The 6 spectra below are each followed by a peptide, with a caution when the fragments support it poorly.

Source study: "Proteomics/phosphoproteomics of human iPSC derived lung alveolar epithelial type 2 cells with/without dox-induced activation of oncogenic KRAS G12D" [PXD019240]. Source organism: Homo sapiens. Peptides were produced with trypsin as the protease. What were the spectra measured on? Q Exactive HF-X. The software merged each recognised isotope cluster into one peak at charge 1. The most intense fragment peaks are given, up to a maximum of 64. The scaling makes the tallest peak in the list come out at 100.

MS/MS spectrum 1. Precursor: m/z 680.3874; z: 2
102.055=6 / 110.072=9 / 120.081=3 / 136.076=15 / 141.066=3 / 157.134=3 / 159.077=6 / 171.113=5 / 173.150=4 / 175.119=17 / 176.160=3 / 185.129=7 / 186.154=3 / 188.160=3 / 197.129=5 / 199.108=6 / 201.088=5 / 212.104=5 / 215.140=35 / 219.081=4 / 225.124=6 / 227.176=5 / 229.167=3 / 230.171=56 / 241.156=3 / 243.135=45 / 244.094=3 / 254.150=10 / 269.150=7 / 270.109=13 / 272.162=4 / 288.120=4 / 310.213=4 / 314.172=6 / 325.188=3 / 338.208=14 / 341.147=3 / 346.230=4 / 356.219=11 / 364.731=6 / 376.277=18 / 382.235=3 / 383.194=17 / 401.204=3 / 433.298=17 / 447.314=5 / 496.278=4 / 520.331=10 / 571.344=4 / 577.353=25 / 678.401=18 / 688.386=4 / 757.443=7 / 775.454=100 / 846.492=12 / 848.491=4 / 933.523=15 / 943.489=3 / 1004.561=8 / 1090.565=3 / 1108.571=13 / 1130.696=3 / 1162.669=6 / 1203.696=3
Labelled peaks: 376.277 (y1 +K[+229.1629]); 433.298 (y2 +G); 520.331 (y3 +S); 577.353 (y4 +G); 678.401 (y5 +T); 775.454 (y6 +P); 846.492 (y7 +A); 933.523 (y8 +S); 1004.561 (y9 +A); 243.135 (b2 +EL); 356.219 (b3 +L); 757.443 (y6-H2O); 225.124 (b2-H2O); 338.208 (b3-H2O); 496.278 (b5-H2O); 102.055 (a1); 215.140 (a2); 141.066 (internal AS-H2O); 157.134 (internal LA-CO); 159.077 (internal AS); 171.113 (internal PT-CO); 185.129 (internal LA); 199.108 (internal PT); 227.176 (internal LL); 254.150 (internal LAS-H2O); 272.162 (internal LAS); 230.171 (intact tag)
Possible sequences:
1. ELLASAPTGSGK[+229.1629] (prob. 0.99)
Calculated mass: 1358.7608 Da
Precursor error: -0.4 ppm
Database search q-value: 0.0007

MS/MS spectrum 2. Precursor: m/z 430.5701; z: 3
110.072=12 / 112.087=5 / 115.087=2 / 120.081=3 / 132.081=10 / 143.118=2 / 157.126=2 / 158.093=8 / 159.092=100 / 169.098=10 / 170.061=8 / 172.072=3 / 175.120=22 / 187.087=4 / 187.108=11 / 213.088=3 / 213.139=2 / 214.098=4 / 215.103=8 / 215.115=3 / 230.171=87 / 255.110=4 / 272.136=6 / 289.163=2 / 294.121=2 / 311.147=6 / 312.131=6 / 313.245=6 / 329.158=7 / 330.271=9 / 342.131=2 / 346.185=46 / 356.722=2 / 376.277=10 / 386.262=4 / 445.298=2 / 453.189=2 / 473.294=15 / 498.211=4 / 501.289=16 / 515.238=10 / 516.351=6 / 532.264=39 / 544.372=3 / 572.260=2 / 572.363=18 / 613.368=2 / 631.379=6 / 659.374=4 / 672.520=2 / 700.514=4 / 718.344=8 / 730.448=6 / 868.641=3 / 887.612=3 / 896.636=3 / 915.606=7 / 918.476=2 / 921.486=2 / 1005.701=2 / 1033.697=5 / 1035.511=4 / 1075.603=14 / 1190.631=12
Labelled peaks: 175.120 (y1 +R); 289.163 (y2 +N); 346.185 (y3 +G); 532.264 (y4 +W); 718.344 (y5 +W); 1075.603 (y6 +K[+229.1629]); 1190.631 (y7 +D); 215.103 (b2 +VD); 572.363 (b3 +K[+229.1629]); 158.093 (y1-NH3); 272.136 (y2-NH3); 329.158 (y3-NH3); 515.238 (y4-NH3); 187.108 (a2); 544.372 (a3); 172.072 (internal GN); 445.298 (internal DK[+229.1629]-CO); 473.294 (internal DK[+229.1629]); 659.374 (internal DK[+229.1629]W); 112.087 (immonium R-NH3); 159.092 (immonium W); 230.171 (intact tag)
Possible sequences:
1. VDK[+229.1629]WWGNR (prob. 0.99)
Calculated mass: 1288.6879 Da
Precursor error: +0.4 ppm
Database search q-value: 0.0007

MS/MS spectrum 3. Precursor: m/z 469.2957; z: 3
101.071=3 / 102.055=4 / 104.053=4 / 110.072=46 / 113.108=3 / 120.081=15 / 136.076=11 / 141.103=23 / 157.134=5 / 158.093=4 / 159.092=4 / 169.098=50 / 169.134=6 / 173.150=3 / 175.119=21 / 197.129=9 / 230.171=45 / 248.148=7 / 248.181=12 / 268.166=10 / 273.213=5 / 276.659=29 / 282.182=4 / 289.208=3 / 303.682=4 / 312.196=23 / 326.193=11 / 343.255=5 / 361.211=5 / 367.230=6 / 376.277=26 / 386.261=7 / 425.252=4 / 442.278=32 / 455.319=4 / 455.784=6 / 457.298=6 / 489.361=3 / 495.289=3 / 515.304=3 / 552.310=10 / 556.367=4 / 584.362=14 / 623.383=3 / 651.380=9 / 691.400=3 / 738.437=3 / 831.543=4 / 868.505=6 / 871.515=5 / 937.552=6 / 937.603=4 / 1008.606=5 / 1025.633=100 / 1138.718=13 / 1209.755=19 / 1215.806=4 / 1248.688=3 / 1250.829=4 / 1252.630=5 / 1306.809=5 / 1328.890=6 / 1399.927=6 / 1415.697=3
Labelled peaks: no ion series assigned
Possible sequences: no confident match

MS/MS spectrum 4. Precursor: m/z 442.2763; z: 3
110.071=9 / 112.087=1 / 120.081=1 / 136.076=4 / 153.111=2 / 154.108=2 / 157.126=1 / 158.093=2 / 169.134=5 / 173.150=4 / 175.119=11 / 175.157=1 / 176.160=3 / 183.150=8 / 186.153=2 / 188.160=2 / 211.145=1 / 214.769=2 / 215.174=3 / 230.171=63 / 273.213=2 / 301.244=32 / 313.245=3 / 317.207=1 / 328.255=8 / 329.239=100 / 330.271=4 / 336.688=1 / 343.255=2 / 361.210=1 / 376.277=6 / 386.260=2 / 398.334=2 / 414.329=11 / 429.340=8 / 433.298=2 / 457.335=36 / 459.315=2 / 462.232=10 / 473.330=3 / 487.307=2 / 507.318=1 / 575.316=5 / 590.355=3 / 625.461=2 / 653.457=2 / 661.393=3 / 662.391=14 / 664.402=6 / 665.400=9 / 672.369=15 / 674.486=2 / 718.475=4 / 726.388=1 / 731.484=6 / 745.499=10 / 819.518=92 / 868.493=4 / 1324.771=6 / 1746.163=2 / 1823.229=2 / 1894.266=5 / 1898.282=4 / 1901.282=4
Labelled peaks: 175.119 (y1 +R); 462.232 (y4 +GTE); 575.316 (y5 +I); 672.369 (y6 +P); 336.688 (y6++); 868.493 (y8 +PV); 457.335 (b2 +K[+229.1629]V); 653.457 (b4 +PV); 158.093 (y1-NH3); 330.271 (a1); 429.340 (a2); 625.461 (a4); 112.087 (immonium R-NH3); 230.171 (intact tag)
Possible sequences:
1. K[+229.1629]VPVPIGTER (prob. 0.85)
Calculated mass: 1323.8077 Da
Precursor error: -0.5 ppm
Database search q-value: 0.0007

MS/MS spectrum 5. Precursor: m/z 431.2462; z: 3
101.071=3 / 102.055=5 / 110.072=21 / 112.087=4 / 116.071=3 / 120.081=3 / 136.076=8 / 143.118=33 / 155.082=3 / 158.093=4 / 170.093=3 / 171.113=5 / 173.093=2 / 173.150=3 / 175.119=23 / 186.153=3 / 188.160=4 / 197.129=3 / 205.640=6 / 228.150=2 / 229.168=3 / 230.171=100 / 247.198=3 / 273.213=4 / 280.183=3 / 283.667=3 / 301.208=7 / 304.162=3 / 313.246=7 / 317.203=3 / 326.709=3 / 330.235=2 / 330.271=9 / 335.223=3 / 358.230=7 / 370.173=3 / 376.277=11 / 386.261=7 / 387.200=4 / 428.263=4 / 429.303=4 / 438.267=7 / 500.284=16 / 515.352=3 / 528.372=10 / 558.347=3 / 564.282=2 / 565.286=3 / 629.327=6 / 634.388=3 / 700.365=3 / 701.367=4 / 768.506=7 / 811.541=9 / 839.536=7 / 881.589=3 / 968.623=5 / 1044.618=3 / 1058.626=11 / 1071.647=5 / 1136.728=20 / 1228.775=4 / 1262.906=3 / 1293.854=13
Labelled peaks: 175.119 (y1 +R); 304.162 (y2 +E); 564.282 (y4 +LM[+15.9949]); 171.113 (b2 +GL); 528.372 (b3 +K[+229.1629]); 158.093 (y1-NH3); 387.200 (y3-CH4SO); 500.284 (y4-CH4SO); 629.327 (y5-CH4SO); 700.365 (y6-CH4SO); 143.118 (a2); 102.055 (immonium E); 112.087 (immonium R-NH3); 230.171 (intact tag)
Possible sequences:
1. GLK[+229.1629]AELM[+15.9949]ER (prob. 0.65)

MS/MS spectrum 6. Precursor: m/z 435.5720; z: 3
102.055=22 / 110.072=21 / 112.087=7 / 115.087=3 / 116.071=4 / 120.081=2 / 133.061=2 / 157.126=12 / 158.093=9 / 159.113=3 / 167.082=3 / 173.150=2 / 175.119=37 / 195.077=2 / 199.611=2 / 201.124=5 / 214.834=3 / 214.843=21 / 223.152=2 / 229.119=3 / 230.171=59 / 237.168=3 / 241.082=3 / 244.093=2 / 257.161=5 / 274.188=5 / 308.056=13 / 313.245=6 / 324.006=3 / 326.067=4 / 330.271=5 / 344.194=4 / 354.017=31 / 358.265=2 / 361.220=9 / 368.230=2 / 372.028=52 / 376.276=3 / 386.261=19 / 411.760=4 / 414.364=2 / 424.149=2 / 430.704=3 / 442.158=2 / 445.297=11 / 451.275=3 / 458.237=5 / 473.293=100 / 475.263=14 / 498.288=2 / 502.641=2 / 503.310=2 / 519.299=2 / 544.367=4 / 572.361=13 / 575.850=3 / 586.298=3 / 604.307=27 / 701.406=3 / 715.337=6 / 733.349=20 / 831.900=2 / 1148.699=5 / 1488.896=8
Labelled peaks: 175.119 (y1 +R); 274.188 (y2 +V); 361.220 (y3 +S); 475.263 (y4 +N); 604.307 (y5 +E); 733.349 (y6 +E); 473.293 (b2 +DK[+229.1629]); 572.361 (b3 +V); 701.406 (b4 +E); 158.093 (y1-NH3); 257.161 (y2-NH3); 344.194 (y3-NH3); 458.237 (y4-NH3); 586.298 (y5-H2O); 715.337 (y6-H2O); 445.297 (a2); 544.367 (a3); 201.124 (internal VE-CO); 229.119 (internal VE); 244.093 (internal EN); 102.055 (immonium E); 112.087 (immonium R-NH3); 230.171 (intact tag)
Possible sequences:
1. DK[+229.1629]VEENSVR (prob. 0.99)
Calculated mass: 1303.6935 Da
Precursor error: +0.5 ppm
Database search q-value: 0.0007